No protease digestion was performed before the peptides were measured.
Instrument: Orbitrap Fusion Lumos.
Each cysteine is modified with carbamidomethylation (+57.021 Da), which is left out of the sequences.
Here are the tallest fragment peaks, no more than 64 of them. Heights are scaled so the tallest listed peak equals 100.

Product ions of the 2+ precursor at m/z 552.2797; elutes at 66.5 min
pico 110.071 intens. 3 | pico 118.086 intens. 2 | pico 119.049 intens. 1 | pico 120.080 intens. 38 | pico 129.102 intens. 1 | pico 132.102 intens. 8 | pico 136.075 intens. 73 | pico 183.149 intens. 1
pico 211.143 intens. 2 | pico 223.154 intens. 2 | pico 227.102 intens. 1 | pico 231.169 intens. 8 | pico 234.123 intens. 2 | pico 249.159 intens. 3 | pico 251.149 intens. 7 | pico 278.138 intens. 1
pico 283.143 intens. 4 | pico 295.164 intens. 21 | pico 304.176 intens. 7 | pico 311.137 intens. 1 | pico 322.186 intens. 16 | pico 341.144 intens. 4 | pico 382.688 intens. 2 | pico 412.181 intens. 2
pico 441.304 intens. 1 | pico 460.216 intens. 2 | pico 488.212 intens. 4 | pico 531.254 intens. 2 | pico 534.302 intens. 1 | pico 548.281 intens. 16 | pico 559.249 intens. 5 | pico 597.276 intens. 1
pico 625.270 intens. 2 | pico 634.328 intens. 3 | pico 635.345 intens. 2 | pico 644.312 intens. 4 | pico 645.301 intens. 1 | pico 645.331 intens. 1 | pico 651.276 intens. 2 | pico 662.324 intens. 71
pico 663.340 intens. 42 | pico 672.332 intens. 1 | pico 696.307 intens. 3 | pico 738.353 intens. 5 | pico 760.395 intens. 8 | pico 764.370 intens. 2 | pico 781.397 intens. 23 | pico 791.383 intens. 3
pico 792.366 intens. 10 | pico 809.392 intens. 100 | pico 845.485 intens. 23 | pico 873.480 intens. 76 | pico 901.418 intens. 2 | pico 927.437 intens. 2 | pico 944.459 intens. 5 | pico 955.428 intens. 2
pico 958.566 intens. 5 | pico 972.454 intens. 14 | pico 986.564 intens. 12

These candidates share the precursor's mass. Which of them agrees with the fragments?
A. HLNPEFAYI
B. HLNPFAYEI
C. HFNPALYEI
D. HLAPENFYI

Answer: D, HLAPENFYI. For the b and y ions, the match counts are 6 for A, 3 for B, 2 for C and 8 for D.

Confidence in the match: 99%
Identified fragments:
809.392: b7
136.075: imm. Y
662.324: b6
120.080: imm. F
781.397: a7
295.164: y2
322.186: b3
548.281: b5
972.454: b8
792.366: b7-NH3
132.102: y1
251.149: b2
304.176: b3-H2O
944.459: a8
488.212: internal PENF
341.144: internal PEN
283.143: internal FY-CO
644.312: b6-H2O
634.328: a6
791.383: b7-H2O
110.071: imm. H
412.181: internal APEN
955.428: b8-NH3
223.154: a2
651.276: internal PENFY
311.137: internal FY
645.301: b6-NH3
227.102: internal PE
Further peaks fit a co-eluting peptide: RLYTEPLLV, 2+, precursor 552.33. Ions: y1 118.086, y2 231.169, y4 441.304, b4 534.302, b5 663.340, b6 760.395, b7 873.480, b8 986.564